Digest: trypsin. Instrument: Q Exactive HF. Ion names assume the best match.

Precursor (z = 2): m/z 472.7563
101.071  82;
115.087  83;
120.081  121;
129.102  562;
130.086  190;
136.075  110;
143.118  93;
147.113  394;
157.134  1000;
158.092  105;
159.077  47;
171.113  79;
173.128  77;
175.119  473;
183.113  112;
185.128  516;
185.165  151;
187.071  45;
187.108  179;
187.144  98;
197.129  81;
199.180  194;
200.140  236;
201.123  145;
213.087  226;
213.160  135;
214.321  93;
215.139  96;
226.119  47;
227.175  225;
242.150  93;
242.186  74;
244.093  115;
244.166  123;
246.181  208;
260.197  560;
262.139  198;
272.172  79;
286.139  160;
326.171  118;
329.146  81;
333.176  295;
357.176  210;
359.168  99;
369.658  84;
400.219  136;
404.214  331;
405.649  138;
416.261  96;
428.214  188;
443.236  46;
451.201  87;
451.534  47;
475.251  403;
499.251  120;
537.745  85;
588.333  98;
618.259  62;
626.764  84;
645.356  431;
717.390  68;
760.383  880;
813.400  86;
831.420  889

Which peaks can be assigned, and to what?
147.113  y1
262.139  y2
333.176  y3
404.214  y4
475.251  y5
588.333  y6
645.356  y7
760.383  y8
831.420  y9
185.128  b2
357.176  b4
129.102  y1-H2O
130.086  y1-NH3
157.134  a2
143.118  int GL-CO
159.077  int AD-CO
171.113  int GL
187.071  int AD
242.150  int GLA
244.093  int ADG
286.139  int DGL
329.146  int AAAD

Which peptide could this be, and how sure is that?
IADGLAAADK
Estimated confidence: 99%

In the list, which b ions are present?
b2 and b4.

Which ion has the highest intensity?
At m/z 157.134: a2, corresponding to the first 2 residues (IA), charge 1+, minus CO.

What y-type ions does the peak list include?
y1, y2, y3, y4, y5, y6, y7, y8 and y9.

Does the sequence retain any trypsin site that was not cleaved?
No, none.